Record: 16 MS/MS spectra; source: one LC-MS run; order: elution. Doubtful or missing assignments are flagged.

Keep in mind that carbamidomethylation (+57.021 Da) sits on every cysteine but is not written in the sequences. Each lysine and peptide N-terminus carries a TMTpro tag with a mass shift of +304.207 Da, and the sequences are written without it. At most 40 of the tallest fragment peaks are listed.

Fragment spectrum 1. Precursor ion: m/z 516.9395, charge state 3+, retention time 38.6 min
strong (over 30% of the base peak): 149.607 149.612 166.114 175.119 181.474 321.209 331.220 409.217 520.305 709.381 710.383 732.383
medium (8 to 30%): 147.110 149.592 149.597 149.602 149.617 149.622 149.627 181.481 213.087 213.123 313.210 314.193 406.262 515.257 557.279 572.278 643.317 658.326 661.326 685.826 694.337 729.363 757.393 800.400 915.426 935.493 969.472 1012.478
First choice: TNPDAATQN(deam)RR, probability 0.99
Molecular formula: C56[13C]7H106N20[15N]2O23 | Calculated monoisotopic mass: 1547.7977 Da
Labelled peaks: 166.114 -> y2²⁺, 175.119 -> y1, 213.087 -> PD internal, 313.210 -> y2-H2O, 314.193 -> y2-NH3, 331.220 -> y2, 406.262 -> b1, 409.217 -> y7²⁺, 515.257 -> y9²⁺, 520.305 -> b2, 557.279 -> y4-NH3, 572.278 -> y10²⁺, 658.326 -> y5-NH3, 729.363 -> y6-NH3, 732.383 -> b4, 800.400 -> y7-NH3, 915.426 -> y8-NH3, 1012.478 -> y9-NH3

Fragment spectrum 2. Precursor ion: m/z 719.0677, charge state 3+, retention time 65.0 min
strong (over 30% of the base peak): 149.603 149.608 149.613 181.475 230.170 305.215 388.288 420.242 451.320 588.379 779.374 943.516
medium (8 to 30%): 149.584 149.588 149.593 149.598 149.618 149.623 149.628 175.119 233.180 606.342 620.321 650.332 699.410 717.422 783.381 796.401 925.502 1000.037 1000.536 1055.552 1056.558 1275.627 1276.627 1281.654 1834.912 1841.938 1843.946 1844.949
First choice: DTEEKPEEHK via the M+1 peak, probability 0.99
Molecular formula: C75[13C]21H155N17[15N]6O31 | Calculated monoisotopic mass: 2153.1786 Da | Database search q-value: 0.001 | Species: Mus musculus
Labelled peaks: 305.215 -> intact tag, 420.242 -> b1, 451.320 -> y1, 588.379 -> y2, 606.342 -> b5²⁺, 650.332 -> b3, 699.410 -> y3-H2O, 717.422 -> y3, 779.374 -> b4, 925.502 -> y5-H2O, 943.516 -> y5

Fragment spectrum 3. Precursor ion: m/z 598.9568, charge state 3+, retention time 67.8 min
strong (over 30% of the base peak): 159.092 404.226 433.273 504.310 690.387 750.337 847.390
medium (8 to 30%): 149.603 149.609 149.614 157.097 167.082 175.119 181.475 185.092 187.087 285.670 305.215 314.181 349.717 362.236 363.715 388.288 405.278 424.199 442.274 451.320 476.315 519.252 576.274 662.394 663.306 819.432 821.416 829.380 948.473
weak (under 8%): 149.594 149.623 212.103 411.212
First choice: GAAWEEPSSGN(deam)GTAR, probability 0.99
Molecular formula: C69[13C]7H116N20[15N]2O28 | Calculated monoisotopic mass: 1793.8505 Da | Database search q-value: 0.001 | Species: Mus musculus
Labelled peaks: 157.097 -> PS-CO internal, 159.092 -> Imm-W, 167.082 -> PS-H2O internal, 175.119 -> y1, 185.092 -> PS internal, 305.215 -> intact tag, 362.236 -> b1, 404.226 -> y4, 405.278 -> a2, 424.199 -> y9²⁺, 433.273 -> b2, 476.315 -> a3, 504.310 -> b3, 519.252 -> y5, 576.274 -> y6, 662.394 -> a4, 663.306 -> y7, 690.387 -> b4, 750.337 -> y8, 819.432 -> b5, 829.380 -> y9-H2O, 847.390 -> y9, 948.473 -> b6

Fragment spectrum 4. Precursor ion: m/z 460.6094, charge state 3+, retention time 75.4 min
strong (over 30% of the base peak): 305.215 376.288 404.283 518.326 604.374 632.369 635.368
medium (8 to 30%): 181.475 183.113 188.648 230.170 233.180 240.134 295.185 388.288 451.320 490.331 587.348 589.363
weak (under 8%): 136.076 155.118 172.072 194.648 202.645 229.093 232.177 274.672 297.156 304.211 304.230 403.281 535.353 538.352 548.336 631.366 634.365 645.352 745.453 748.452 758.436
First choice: VGGNLD(-h2o)SK, probability 0.80 / VGGNLDS(-h2o)K, probability 0.10
The peaks do not settle the modification site.
Labelled peaks (top candidate): 172.072 -> GN internal, 229.093 -> GGN internal, 305.215 -> intact tag, 376.288 -> a1, 404.283 -> b1, 451.320 -> y1, 490.331 -> a3, 518.326 -> b3, 538.352 -> y2, 604.374 -> a4, 632.369 -> b4, 635.368 -> y3, 745.453 -> b5, 748.452 -> y4

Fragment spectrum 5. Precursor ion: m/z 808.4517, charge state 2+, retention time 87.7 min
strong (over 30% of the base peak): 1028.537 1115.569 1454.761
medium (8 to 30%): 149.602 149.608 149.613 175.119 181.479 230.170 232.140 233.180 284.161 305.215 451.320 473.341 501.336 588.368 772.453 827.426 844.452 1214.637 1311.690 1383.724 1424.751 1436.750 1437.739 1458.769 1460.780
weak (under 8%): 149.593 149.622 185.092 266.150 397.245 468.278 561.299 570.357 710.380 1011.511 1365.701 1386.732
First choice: PVSPSPSVLSEGR, probability 0.99
Molecular formula: C64[13C]7H119N17[15N]2O23 | Calculated monoisotopic mass: 1614.8902 Da | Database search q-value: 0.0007 | Species: Mus musculus
Labelled peaks: 175.119 -> y1, 232.140 -> y2, 266.150 -> VSP-H2O internal, 284.161 -> VSP internal, 305.215 -> intact tag, 397.245 -> PSVL internal, 473.341 -> a2, 501.336 -> b2, 561.299 -> y5, 570.357 -> b3-H2O, 588.368 -> b3, 772.453 -> b5, 827.426 -> y8-NH3, 844.452 -> y8, 1011.511 -> y10-NH3, 1028.537 -> y10, 1115.569 -> y11, 1214.637 -> y12

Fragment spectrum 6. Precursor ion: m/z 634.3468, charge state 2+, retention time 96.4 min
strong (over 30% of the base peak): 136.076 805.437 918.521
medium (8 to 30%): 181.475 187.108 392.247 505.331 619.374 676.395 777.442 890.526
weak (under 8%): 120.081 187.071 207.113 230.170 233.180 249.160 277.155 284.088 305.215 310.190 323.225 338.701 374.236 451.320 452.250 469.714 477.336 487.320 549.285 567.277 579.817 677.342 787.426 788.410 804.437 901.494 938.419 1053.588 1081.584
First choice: SINGELYAP, probability 0.99
Molecular formula: C51[13C]7H91N11[15N]2O18 | Calculated monoisotopic mass: 1266.6781 Da | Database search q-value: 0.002
Labelled peaks: 136.076 -> Imm-Y, 187.071 -> GE internal, 187.108 -> y2, 249.160 -> LY-CO internal, 277.155 -> LY internal, 305.215 -> intact tag, 392.247 -> b1, 477.336 -> a2, 487.320 -> b2-H2O, 505.331 -> b2, 619.374 -> b3, 676.395 -> b4, 777.442 -> a5, 787.426 -> b5-H2O, 788.410 -> b5-NH3, 805.437 -> b5, 890.526 -> a6, 901.494 -> b6-NH3, 918.521 -> b6, 1053.588 -> a7, 1081.584 -> b7

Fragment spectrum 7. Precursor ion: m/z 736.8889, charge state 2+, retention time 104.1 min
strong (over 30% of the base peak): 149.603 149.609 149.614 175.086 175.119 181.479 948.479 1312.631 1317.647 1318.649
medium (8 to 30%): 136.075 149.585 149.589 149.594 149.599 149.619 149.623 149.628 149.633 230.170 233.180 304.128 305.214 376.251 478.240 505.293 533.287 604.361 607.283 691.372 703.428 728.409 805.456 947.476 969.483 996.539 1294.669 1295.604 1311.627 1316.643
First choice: AEVVYEW(ox)TR, probability 0.75
Labelled peaks: 136.075 -> Imm-Y, 175.119 -> y1, 305.214 -> intact tag, 376.251 -> b1, 478.240 -> y3, 505.293 -> b2, 604.361 -> b3, 607.283 -> y4, 703.428 -> b4

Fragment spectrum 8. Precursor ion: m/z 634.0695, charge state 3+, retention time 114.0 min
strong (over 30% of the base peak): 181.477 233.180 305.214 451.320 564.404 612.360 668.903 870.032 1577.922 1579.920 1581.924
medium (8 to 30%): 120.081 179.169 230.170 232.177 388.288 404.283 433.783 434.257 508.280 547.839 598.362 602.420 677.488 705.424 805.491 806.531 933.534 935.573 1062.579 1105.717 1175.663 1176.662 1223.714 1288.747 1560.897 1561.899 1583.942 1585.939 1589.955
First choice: EKVEELIK, probability 0.90
Molecular formula: C68[13C]21H153N13[15N]6O24 | Calculated monoisotopic mass: 1899.1862 Da
Labelled peaks: 305.214 -> intact tag, 433.783 -> b2²⁺, 434.257 -> b1, 451.320 -> y1, 547.839 -> b4²⁺, 564.404 -> y2, 612.360 -> b5²⁺, 668.903 -> b6²⁺, 677.488 -> y3, 806.531 -> y4, 935.573 -> y5, 1223.714 -> b5

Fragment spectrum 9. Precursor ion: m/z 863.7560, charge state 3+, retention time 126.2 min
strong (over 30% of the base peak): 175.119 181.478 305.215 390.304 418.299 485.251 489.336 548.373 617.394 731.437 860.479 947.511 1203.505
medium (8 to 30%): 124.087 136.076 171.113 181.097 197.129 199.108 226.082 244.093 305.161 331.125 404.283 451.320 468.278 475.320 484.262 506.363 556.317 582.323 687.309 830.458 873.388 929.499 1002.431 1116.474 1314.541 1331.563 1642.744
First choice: IAQNESPTLQSNEWSDYFR, probability 0.99
Molecular formula: C108[13C]7H170N28[15N]2O38 | Calculated monoisotopic mass: 2588.2468 Da | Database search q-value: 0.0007
Labelled peaks: 136.076 -> Imm-Y, 171.113 -> PT-CO internal, 175.119 -> y1, 181.097 -> PT-H2O internal, 199.108 -> PT internal, 226.082 -> NE-H2O internal, 244.093 -> NE internal, 305.161 -> y2-NH3, 305.215 -> intact tag, 331.125 -> NES internal, 390.304 -> a1, 418.299 -> b1, 485.251 -> y3, 489.336 -> b2, 617.394 -> b3, 687.309 -> y5, 731.437 -> b4, 860.479 -> b5, 873.388 -> y6, 929.499 -> b6-H2O, 947.511 -> b6, 1002.431 -> y7, 1116.474 -> y8, 1203.505 -> y9, 1314.541 -> y10-NH3, 1331.563 -> y10, 1642.744 -> y13

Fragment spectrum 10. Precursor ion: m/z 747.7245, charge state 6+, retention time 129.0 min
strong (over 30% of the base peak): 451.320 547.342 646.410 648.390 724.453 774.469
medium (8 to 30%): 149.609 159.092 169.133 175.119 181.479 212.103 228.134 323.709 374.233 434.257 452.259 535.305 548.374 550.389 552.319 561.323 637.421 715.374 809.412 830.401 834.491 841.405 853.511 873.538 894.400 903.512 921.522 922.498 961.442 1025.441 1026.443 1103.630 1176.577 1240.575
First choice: TELVSSVTVAPVTSENVN(deam)PVCSGGAGPAAVGNSETLSSVK, probability 0.20 / TELVSSVTVAPVTSEN(deam)VNPVCSGGAGPAAVGNSETLSSVK, probability 0.20 / TELVSSVTVAPVTSENVNPVCSGGAGPAAVGN(deam)SETLSSVK, probability 0.20
Labelled peaks (top candidate): 228.134 -> AVG internal, 451.320 -> y1, 535.305 -> b2, 550.389 -> y2, 637.421 -> y3, 648.390 -> b3, 724.453 -> y4, 834.491 -> b5, 903.512 -> b6-H2O, 921.522 -> b6, 1103.630 -> b8-H2O

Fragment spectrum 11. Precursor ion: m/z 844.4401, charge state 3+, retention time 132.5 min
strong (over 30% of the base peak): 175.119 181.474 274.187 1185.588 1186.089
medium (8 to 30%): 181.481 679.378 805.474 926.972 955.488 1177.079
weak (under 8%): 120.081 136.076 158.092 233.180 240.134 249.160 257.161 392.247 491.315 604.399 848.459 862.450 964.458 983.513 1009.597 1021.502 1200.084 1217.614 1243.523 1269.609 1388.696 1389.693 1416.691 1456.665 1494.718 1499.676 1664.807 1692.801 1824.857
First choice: no confident match

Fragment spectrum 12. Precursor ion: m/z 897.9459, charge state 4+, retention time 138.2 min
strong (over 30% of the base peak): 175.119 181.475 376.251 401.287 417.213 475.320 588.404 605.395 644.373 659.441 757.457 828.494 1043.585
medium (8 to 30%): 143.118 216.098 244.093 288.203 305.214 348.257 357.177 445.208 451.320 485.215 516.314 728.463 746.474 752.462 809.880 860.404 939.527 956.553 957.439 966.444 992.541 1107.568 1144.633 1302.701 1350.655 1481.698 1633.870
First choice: AVLASMDN(deam)ENMHTPDIGGQGTTSQAIQDIIR, probability 0.90 / AVLASMDNEN(deam)MHTPDIGGQGTTSQAIQDIIR, probability 0.05
The peaks do not settle the modification site.
Molecular formula: C143[13C]7H247N41[15N]2O54S2 | Calculated monoisotopic mass: 3587.7521 Da | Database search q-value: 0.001 | Species: Mus musculus
Labelled peaks (top candidate): 175.119 -> y1, 216.098 -> SQ internal, 244.093 -> EN internal, 288.203 -> y2, 305.214 -> intact tag, 348.257 -> a1, 357.177 -> IQD internal, 376.251 -> b1, 401.287 -> y3, 475.320 -> b2, 516.314 -> y4, 588.404 -> b3, 644.373 -> y5, 659.441 -> b4, 728.463 -> b5-H2O, 746.474 -> b5, 757.457 -> y6, 809.880 -> b12²⁺, 828.494 -> y7, 860.404 -> b13²⁺, 939.527 -> y8-NH3, 956.553 -> y8, 957.439 -> b15-H2O²⁺, 966.444 -> b15²⁺, 992.541 -> b7, 1043.585 -> y9, 1107.568 -> b8, 1144.633 -> y10, 1302.701 -> y12, 1350.655 -> b10, 1481.698 -> b11

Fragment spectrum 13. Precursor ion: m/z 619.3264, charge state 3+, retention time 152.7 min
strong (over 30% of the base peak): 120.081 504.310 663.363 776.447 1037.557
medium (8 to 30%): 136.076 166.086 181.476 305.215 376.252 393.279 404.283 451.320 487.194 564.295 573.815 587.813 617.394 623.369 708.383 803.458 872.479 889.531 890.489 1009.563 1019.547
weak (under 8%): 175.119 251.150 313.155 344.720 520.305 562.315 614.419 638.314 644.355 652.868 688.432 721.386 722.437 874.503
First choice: AQLADSFHLQQFF, probability 0.99
Molecular formula: C81[13C]7H127N19[15N]2O23 | Calculated monoisotopic mass: 1854.9589 Da | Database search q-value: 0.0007
Labelled peaks: 120.081 -> Imm-F, 166.086 -> y1, 251.150 -> HL internal, 305.215 -> intact tag, 313.155 -> y2, 376.252 -> b1, 487.194 -> DSFH internal, 504.310 -> b2, 587.813 -> b8²⁺, 617.394 -> b3, 644.355 -> b9²⁺, 688.432 -> b4, 708.383 -> b10²⁺, 803.458 -> b5, 872.479 -> b6-H2O, 890.489 -> b6, 1009.563 -> a7, 1019.547 -> b7-H2O, 1037.557 -> b7

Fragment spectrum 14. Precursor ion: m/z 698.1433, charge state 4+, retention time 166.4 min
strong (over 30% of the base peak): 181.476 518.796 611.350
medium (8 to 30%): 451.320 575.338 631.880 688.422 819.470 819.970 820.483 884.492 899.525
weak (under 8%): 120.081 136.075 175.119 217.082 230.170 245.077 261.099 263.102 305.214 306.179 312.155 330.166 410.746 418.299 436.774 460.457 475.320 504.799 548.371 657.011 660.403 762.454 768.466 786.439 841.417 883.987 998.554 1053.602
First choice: LGANS(-h2o)GLHIIIFDEIDAICK, probability 0.85
Molecular formula: C114[13C]14H207N27[15N]4O35S | Calculated monoisotopic mass: 2788.5443 Da | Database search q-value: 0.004
Labelled peaks: 120.081 -> Imm-F, 217.082 -> DE-CO internal, 245.077 -> DE internal, 263.102 -> FD internal, 305.214 -> intact tag, 306.179 -> y2²⁺, 418.299 -> b1, 451.320 -> y1, 475.320 -> b2, 518.796 -> b8²⁺, 575.338 -> b9²⁺, 611.350 -> y2, 631.880 -> b10²⁺, 660.403 -> b4, 688.422 -> b11²⁺, 786.439 -> b6, 819.470 -> b13²⁺, 819.970 -> b13²⁺ M+1, 883.987 -> b14²⁺, 899.525 -> b7

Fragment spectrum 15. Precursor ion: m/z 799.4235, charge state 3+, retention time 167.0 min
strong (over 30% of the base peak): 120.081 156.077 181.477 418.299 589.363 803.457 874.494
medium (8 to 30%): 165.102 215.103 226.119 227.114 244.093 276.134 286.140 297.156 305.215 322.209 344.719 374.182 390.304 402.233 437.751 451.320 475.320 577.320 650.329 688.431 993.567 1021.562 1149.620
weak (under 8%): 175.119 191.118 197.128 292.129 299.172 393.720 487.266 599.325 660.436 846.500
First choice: LGNVDAFQLADGLQYIFAH, probability 0.99
Molecular formula: C105[13C]7H167N25[15N]2O31 | Calculated monoisotopic mass: 2395.2497 Da | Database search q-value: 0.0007
Labelled peaks: 120.081 -> Imm-F, 156.077 -> y1, 215.103 -> VD internal, 227.114 -> y2, 244.093 -> ADG internal, 276.134 -> FQ internal, 286.140 -> VDA internal, 292.129 -> QY internal, 299.172 -> GLQ internal, 305.215 -> intact tag, 374.182 -> y3, 390.304 -> a1, 418.299 -> b1, 475.320 -> b2, 487.266 -> y4, 589.363 -> b3, 650.329 -> y5, 660.436 -> a4, 688.431 -> b4, 803.457 -> b5, 846.500 -> a6, 874.494 -> b6, 993.567 -> a7, 1021.562 -> b7, 1149.620 -> b8

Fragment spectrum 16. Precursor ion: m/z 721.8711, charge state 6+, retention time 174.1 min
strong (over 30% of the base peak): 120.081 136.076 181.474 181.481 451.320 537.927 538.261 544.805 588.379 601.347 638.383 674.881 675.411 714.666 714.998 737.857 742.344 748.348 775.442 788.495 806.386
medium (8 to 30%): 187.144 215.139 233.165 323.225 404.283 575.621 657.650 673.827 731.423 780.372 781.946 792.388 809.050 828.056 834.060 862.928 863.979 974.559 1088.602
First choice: VFSHPQDCAQHLMNGDTLSGVYTIFLNGELSHK via the M+2 peak, probability 0.95
Molecular formula: C179[13C]14H297N47[15N]4O57S2 | Calculated monoisotopic mass: 4323.1702 Da | Species: Mus musculus
Labelled peaks: 120.081 -> Imm-F, 136.076 -> Imm-Y, 187.144 -> TL-CO internal, 215.139 -> TL internal, 404.283 -> b1, 451.320 -> y1, 537.927 -> b11³⁺, 538.261 -> b11³⁺ M+1, 544.805 -> y7²⁺, 575.621 -> b12³⁺, 588.379 -> y2, 601.347 -> y8²⁺, 638.383 -> b3, 673.827 -> b9²⁺, 674.881 -> y9²⁺, 675.411 -> y3, 714.666 -> b16³⁺, 714.998 -> b16³⁺ M+1, 731.423 -> y10²⁺, 737.857 -> b10²⁺, 748.348 -> b17³⁺, 775.442 -> b4, 781.946 -> y11²⁺, 788.495 -> y4, 806.386 -> b11²⁺, 834.060 -> b20³⁺, 862.928 -> b12²⁺, 974.559 -> y6, 1088.602 -> y7

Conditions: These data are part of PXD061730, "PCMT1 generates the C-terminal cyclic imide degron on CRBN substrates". Organisms in this study: Homo sapiens and Mus musculus. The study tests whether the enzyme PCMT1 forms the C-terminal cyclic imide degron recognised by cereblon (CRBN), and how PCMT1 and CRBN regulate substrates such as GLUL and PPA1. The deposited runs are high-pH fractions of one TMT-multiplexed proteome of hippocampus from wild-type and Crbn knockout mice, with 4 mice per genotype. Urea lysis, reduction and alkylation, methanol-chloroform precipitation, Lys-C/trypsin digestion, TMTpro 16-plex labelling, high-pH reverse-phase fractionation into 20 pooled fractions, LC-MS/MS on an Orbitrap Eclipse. The sample: run type: fraction series; material: hippocampus; tmt channels: wild type and Crbn knockout mice (4 each); fraction: 7. Digest: trypsin. Spectra were recorded on Orbitrap Eclipse using HCD fragmentation.